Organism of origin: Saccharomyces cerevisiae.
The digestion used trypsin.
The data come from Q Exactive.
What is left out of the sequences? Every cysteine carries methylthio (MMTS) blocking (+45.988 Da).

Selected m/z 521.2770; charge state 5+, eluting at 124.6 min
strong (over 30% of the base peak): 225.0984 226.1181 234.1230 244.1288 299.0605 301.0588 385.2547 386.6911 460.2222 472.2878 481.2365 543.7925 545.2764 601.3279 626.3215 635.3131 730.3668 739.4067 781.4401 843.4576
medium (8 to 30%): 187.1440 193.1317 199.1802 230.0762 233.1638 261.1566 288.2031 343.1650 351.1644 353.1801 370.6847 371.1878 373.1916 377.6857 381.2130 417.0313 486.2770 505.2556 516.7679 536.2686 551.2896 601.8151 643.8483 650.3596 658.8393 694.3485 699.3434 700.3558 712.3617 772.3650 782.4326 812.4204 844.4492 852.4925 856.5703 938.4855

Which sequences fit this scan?
HTELPGHFIGLNTVDKLEESPLR 0.99

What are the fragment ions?
288.2031 (y2); 385.2547 (y3); 193.1317 (y3++); 472.2878 (y4); 601.3279 (y5); 730.3668 (y6); 843.4576 (y7); 486.2770 (y8++); 543.7925 (y9++); 643.8483 (y11++); 481.2365 (b4); 635.3131 (b6); 772.3650 (b7); 386.6911 (b7++); 460.2222 (b8++); 516.7679 (b9++); 545.2764 (b10++); 601.8151 (b11++); 658.8393 (b12++); 712.3617 (y6-H2O); 377.6857 (b7-H2O++); 536.2686 (b10-H2O++); 700.3558 (b13-H2O++); 233.1638 (internal FI-CO); 244.1288 (internal DK); 261.1566 (internal FI)

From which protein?
Acetyl-CoA carboxylase (ACC1, Q00955), residues 25 to 47.